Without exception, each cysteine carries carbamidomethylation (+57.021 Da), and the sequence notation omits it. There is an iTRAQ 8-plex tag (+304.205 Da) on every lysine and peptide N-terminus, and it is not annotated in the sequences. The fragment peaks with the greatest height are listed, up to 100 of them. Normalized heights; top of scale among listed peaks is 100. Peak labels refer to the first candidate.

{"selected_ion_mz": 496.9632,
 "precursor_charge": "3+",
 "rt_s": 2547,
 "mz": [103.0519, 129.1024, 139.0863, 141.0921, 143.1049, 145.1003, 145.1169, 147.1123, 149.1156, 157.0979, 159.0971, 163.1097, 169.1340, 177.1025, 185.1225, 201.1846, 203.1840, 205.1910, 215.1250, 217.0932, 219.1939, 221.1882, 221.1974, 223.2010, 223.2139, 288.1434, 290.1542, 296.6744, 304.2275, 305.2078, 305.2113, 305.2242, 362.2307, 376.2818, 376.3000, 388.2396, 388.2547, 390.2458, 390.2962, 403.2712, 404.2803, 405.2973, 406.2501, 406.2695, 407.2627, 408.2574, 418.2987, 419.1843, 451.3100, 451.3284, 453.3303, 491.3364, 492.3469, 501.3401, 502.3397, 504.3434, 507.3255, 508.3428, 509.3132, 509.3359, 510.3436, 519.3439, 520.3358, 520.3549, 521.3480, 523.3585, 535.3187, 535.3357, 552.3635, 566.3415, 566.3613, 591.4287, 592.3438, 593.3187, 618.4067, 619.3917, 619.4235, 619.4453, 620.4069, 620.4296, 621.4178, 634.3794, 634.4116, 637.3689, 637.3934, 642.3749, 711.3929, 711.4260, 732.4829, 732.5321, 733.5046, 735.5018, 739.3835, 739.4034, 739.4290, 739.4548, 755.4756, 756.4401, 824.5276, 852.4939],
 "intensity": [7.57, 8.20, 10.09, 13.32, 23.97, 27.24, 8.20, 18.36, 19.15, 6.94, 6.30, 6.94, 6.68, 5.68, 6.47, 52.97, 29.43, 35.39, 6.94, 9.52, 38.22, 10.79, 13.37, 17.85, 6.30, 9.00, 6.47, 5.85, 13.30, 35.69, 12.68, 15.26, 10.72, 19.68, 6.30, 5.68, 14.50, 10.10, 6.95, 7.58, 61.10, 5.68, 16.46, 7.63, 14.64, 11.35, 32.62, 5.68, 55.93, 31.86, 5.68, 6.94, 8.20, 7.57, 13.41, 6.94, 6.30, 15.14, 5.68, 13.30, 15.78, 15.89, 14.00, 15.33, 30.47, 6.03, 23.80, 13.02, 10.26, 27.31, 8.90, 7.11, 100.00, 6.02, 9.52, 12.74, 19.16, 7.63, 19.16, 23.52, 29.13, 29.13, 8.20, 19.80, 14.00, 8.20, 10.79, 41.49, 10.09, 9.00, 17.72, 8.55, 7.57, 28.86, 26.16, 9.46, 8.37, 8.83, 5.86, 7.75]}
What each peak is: 451.3100 -> y(1) +K, 566.3415 -> y(2) +D, 637.3934 -> y(3) +A, 404.2803 -> b(1) +V, 535.3187 -> b(2) +M, 592.3438 -> b(3) +G, 739.4034 -> b(4) +F, 852.4939 -> b(5) +L, 376.2818 -> a(1), 507.3255 -> a(2), 305.2113 -> whole tag
Proposed peptide: VMGFLADK
Confidence in the match: 0.99
PTMs: only the fixed ones
Elemental formula: C54[13C]14H113N15[15N]2O17S
Calculated monoisotopic mass: 1487.8631 Da
Error: +3.1 ppm
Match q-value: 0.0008
Protein: Cleavage and polyadenylation specific factor 3 (CPSF3, A0ABI7VQP1)
Location: 466-473
Organism: Felis catus
Measured neutral mass: 1487.868 Da
Order not shown by the fragments: none

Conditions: The sample is from Felis catus. Experimental condition: time: 7 days post-infection. The digestion used trypsin. Spectra from TripleTOF 5600.